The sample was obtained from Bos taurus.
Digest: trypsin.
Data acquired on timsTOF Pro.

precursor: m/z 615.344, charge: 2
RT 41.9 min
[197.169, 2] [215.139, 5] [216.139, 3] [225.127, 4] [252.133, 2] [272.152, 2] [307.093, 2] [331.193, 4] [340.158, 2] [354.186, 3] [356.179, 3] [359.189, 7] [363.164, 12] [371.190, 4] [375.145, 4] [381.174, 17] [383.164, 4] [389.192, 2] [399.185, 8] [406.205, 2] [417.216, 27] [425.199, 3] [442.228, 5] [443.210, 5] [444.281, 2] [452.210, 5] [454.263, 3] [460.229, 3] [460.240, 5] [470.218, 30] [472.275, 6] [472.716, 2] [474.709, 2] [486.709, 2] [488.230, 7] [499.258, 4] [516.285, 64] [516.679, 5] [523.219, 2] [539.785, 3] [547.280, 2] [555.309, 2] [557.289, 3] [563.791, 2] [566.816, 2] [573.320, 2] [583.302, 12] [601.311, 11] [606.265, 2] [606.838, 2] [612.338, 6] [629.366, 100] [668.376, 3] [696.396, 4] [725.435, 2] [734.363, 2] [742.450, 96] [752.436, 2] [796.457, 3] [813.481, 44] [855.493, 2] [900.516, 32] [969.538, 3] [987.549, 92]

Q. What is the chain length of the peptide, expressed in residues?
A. Residue count: 11.

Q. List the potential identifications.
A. ELSSALIVNQR - 0.99

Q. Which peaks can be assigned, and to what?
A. {"a2": 215.139, "int. LSSA": 359.189, "b4-H2O": 399.185, "y3": 417.216, "b5-H2O": 470.218, "b5": 488.230, "y4-NH3": 499.258, "y4": 516.285, "a6": 573.320, "b6-H2O": 583.302, "b6": 601.311, "y5-NH3": 612.338, "y5": 629.366, "y6": 742.450, "y7-NH3": 796.457, "y7": 813.481, "y8": 900.516, "y9-H2O": 969.538, "y9": 987.549}